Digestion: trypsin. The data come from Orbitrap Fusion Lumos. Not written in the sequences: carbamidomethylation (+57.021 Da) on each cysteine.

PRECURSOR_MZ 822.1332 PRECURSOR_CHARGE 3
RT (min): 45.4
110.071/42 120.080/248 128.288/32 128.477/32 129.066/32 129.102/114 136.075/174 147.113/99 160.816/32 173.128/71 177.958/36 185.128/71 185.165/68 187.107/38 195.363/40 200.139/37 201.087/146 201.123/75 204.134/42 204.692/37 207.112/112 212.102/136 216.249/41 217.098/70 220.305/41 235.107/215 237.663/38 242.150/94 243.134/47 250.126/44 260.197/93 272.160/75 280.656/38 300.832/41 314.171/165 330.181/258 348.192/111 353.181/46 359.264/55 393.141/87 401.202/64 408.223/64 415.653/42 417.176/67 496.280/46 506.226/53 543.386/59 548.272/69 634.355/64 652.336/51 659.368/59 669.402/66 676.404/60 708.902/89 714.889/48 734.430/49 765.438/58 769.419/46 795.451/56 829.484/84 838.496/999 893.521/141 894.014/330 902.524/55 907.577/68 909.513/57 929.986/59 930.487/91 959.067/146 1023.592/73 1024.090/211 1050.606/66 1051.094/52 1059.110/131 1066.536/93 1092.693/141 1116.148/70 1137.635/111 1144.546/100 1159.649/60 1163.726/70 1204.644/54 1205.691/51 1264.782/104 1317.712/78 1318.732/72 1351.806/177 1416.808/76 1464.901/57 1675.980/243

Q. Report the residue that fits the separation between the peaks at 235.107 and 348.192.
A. With a residue mass of 113.084, leucine or isoleucine (L/I) matches the gap of 113.085.

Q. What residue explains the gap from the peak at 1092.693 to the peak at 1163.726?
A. The spacing of 71.033 matches alanine (A), whose residue mass is 71.037.

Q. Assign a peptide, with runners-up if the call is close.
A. FSIAELQPNISTAGKHNLALVLK
Certainty: 99%

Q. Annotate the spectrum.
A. 838.496 y16²⁺, 894.014 y17-NH3²⁺, 330.181 b3-H2O, 120.080 Imm-F, 1675.980 y16, 235.107 b2, 1351.806 y13, 314.171 internal IAE, 959.067 y18²⁺, 201.087 internal AE, 1092.693 y10, 893.521 y17-H2O²⁺, 212.102 internal PN, 1059.110 y20²⁺, 129.102 y1-H2O, 207.112 a2, 348.192 b3, 1264.782 y12, 147.113 y1, 242.150 internal LQ, 260.197 y2, 829.484 y16-H2O²⁺, 272.160 internal SIA, 201.123 internal SI, 1023.592 y19²⁺, 185.128 internal IA, 173.128 internal SI-CO, 217.098 b2-H2O, 1163.726 y11, 548.272 b5, 907.577 y8, 1050.606 y20-NH3²⁺, 401.202 internal SIAE, 1159.649 b22²⁺, 676.404 y13²⁺, 543.386 y5, 1464.901 y14, 902.524 y17²⁺, 359.264 y3, 243.134 internal EL, 110.071 Imm-H, 129.066 internal AG

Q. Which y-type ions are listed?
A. y1, y2, y3, y5, y8, y10, y11, y12, y13, y14, y16, y17, y18, y19 and y20.

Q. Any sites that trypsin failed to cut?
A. The count is 1, after K15.

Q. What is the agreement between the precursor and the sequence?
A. Since the calculated m/z is 822.1356, the error works out to -2.9 ppm.

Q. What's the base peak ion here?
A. m/z 838.496: y16²⁺, the last 16 residues (PNISTAGKHNLALVLK), charge 2+.